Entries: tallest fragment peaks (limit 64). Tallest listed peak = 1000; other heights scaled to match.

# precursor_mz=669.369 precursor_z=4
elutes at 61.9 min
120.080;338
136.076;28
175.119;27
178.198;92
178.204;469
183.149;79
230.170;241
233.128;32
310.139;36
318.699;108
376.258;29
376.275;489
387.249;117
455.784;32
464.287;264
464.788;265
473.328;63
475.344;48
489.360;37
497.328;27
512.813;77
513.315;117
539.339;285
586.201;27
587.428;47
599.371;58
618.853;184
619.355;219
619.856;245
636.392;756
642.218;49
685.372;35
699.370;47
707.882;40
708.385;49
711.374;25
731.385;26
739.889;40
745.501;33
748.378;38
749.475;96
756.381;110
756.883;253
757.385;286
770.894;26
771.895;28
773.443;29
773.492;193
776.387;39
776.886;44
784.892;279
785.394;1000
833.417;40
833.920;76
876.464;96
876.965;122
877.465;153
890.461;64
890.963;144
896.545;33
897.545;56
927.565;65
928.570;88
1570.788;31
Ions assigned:
mz,ion
120.080,F immonium
136.076,Y immonium
230.170,intact tag
310.139,internal PPD
318.699,y(3) 2+
376.275,y(1)
387.249,b(3) 2+
464.287,b(5) 2+
464.788,b(5) 2+ isotope
512.813,b(6) 2+
539.339,y(2)
587.428,b(1)
618.853,b(8) 2+
619.355,b(8) 2+ isotope
619.856,b(8) 2+ 2nd isotope
636.392,y(3)
642.218,internal PPDC(cam)DG
711.374,y(10)-NH3 2+
745.501,a(3)
749.475,y(4)
756.381,b(10) 2+
773.492,b(3)
784.892,b(11) 2+
833.417,b(12) 2+
833.920,b(12) 2+ isotope
896.545,y(5)
927.565,b(5)
Best candidate: (tmt)-K(tmt)GEPGPPDC(cam)DGPLFLPYK(tmt) (99%)
Modified residues: a TMT 6/10/11-plex tag on the N-terminus, a TMT 6/10/11-plex tag on K1, carbamidomethylation on C9 and a TMT 6/10/11-plex tag on K18
Chemical formula: C115[13C]12H195N24[15N]3O33S
Intensity explained: 55%
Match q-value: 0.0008
Source protein: Ribosome-binding protein 1 (Rrbp1, Q99PL5)
Protein positions: 837-854
Taxon: Mus musculus
Observed mass: 2673.447 Da
Order not fixed by the main ion series: G2-E3, P4-G5, P7-D8, C9-D10

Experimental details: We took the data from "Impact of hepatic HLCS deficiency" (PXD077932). The sample under study is from Mus musculus. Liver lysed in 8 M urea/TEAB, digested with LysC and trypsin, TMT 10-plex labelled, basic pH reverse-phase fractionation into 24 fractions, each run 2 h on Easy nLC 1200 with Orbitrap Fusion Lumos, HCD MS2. Proteins were digested with trypsin. The mass spectrometer used was Orbitrap Fusion Lumos, with HCD as the fragmentation method.